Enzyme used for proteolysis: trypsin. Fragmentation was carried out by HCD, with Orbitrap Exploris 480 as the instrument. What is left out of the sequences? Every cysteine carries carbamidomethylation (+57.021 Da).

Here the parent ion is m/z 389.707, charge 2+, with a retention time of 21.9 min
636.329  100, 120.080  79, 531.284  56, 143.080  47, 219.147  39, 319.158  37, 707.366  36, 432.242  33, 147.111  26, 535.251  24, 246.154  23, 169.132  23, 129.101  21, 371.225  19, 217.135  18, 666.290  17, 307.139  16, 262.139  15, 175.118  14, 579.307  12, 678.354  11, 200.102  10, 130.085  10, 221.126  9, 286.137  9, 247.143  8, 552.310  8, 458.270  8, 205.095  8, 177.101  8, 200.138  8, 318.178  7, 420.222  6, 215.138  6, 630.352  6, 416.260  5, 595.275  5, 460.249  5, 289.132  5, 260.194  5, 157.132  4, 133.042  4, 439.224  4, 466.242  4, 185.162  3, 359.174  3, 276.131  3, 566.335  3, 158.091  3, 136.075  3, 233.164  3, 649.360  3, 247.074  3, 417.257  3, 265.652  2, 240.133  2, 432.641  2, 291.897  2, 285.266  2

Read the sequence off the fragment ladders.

Taking the precursor at m/z 389.707 with its charge of 2+, we get a neutral mass of 777.399 Da.

y ions: C-terminus first, starting mass water plus a proton (19.018):
y1 147.111: +128.093 = K
y2 262.139: +115.028 = D
y3 319.158: +57.019 = G
y4 432.242: +113.084 = L/I
y5 579.307: +147.065 = F
y6 636.329: +57.022 = G
y7 707.366: +71.037 = A
MH+ exceeds the last y ion by 71.04, corresponding to A

b ladder from the N-terminus, baseline proton = 1.007:
b2 143.080: +142.073 = possibly A + A
b3 200.102: +57.022 = G
b5 460.249: +260.147 = possibly F + L/I (order not shown)
Interval from the last b ion to the full peptide (MH+ less H2O): 300.15 = a gap, left open

Sequence matched: AAGFLGDK (theoretical mass 777.402 Da). The mass differences alone cannot distinguish L from I.

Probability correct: 99%
Interpreted peaks: 120.080 (Imm-F), 129.101 (y1-H2O), 130.085 (y1-NH3), 143.080 (b2), 147.111 (y1), 177.101 (int(GF-CO)), 200.102 (b3), 205.095 (int(GF)), 262.139 (y2), 276.131 (int(AGF)), 286.137 (int(LGD)), 318.178 (int(GFL)), 319.158 (y3), 432.242 (y4), 460.249 (b5), 579.307 (y5), 636.329 (y6), 707.366 (y7)